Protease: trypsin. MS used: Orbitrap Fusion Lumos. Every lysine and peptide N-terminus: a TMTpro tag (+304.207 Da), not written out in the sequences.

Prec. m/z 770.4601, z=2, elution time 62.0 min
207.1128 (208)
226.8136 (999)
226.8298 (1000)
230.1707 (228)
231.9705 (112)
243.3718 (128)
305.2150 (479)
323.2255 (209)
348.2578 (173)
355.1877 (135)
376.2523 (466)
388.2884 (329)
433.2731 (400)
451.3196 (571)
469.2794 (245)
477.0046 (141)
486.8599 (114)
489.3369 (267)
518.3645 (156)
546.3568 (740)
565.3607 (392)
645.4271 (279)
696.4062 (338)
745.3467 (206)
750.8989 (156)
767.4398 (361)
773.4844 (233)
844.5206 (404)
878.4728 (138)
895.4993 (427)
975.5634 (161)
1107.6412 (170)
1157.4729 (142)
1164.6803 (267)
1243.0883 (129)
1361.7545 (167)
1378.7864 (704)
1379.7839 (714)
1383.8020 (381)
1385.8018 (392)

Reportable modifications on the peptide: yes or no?
Nope.

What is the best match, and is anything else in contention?
1) AGLVQAMNK (secure, 99%)

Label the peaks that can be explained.
305.2150 is intact tag; 348.2578 is a1; 376.2523 is b1; 433.2731 is b2; 451.3196 is y1; 518.3645 is a3; 546.3568 is b3; 565.3607 is y2; 645.4271 is b4; 696.4062 is y3; 767.4398 is y4; 773.4844 is b5; 844.5206 is b6; 878.4728 is y5-17; 895.4993 is y5; 975.5634 is b7; 1164.6803 is y8

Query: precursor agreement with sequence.
Calculated m/z: 770.4623; error: -2.8 ppm.

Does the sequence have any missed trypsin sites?
No.

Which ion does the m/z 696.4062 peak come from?
The peak at m/z 696.4062 is assigned to y3, which represents the last 3 residues (MNK), charge 1+.

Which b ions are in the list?
b1, b2, b3, b4, b5, b6 and b7.